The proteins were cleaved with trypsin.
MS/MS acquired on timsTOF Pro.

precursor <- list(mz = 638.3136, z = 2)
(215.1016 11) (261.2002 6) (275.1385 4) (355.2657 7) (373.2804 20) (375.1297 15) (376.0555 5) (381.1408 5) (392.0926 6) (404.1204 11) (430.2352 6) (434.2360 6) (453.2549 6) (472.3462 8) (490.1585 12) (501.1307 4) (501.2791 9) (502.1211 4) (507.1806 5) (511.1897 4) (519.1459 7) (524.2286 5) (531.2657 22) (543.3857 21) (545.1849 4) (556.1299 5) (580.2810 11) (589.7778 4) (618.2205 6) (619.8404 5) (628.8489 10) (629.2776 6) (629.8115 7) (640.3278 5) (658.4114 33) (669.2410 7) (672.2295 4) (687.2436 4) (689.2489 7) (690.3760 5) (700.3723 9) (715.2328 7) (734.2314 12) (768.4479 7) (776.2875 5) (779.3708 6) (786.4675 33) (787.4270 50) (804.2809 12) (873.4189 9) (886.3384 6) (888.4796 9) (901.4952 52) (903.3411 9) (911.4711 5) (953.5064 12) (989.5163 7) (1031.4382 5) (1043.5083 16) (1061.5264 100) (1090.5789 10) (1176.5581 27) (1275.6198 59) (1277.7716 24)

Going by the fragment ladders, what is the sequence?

In neutral form, the 2+ precursor at m/z 638.3136 has a mass of 1274.613 Da.

y series, C-terminal residue first, counted from water plus a proton (19.018):
y 373.2804: +354.2626 = an unresolved gap
y 472.3462: +99.0658 = V
y 543.3857: +71.0395 = A
y 658.4114: +115.0257 = D
y 786.4675: +128.0561 = Q
y 901.4952: +115.0277 = D
y 1061.5264: +160.0312 = C(+57.02)
y 1176.5581: +115.0317 = D
Last y ion to whole peptide (MH+): 99.06 = V

Beginning at a proton (1.007), read the b ions from the N-terminus:
b2 215.1016: +214.0943 = a gap that may be D + V (this step gives no order)
b3 375.1297: +160.0281 = C(+57.02)
b4 490.1585: +115.0288 = D
b5 618.2205: +128.0620 = Q
b 804.2809: +186.0604 = a gap that may be W, or A + D, or E + G (this step gives no order)
b 903.3411: +99.0602 = V
Delta mass, final b ion to full peptide (MH+ minus water): 354.27 = an unresolved gap

From these steps alone: VDC(cam)DQDAV[gap 354.2626].

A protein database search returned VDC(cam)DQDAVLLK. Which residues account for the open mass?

354.2626 = LLK (calculated 354.263)
The whole peptide comes to 1274.618 Da, against 1274.613 measured.

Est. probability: 99%
What each peak is: 215.10 (b2), 373.28 (y3), 375.13 (b3), 404.12 (int(C(cam)DQ)), 472.35 (y4), 490.16 (b4), 519.15 (int(DC(cam)DQ)), 531.27 (y9^2+), 543.39 (y5), 618.22 (b5), 658.41 (y6), 715.23 (b6-18), 768.45 (y7-18), 776.29 (a7), 786.47 (y7), 804.28 (b7), 901.50 (y8), 903.34 (b8), 1043.51 (y9-18), 1061.53 (y9), 1176.56 (y10), 1275.62 (prec)